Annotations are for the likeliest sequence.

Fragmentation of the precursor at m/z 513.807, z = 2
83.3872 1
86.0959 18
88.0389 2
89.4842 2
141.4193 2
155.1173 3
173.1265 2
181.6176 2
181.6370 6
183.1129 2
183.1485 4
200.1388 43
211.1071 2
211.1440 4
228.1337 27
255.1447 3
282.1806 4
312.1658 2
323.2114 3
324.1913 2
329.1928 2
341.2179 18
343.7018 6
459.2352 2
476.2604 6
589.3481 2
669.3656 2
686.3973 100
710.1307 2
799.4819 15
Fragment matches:
L/I immonium 86.10
internal-IP-CO 183.15
a2 200.14
b2-NH3 211.11
internal-IP 211.14
b2 228.13
y2-NH3 255.14
y3-NH3 312.17
b3-H2O 323.21
b3-NH3 324.19
y3 329.19
b3 341.22
y6++ 343.70
y4-NH3 459.24
y4 476.26
y5 589.35
y6-NH3 669.37
y6 686.40
y7 799.48
First choice: NLIPLFGPR 99%
PTMs: none
Calculated mass: 1025.6022 Da
Share of listed intensity explained: 90%
Organism: Arabidopsis thaliana
Precursor neutral mass: 1025.599 Da

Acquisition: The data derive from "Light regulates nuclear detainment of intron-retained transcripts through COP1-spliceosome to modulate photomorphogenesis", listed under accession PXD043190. The material is from Arabidopsis thaliana. Protease for the digest: trypsin. The peptide ions were fragmented by HCD; the mass spectrometer was Orbitrap Fusion.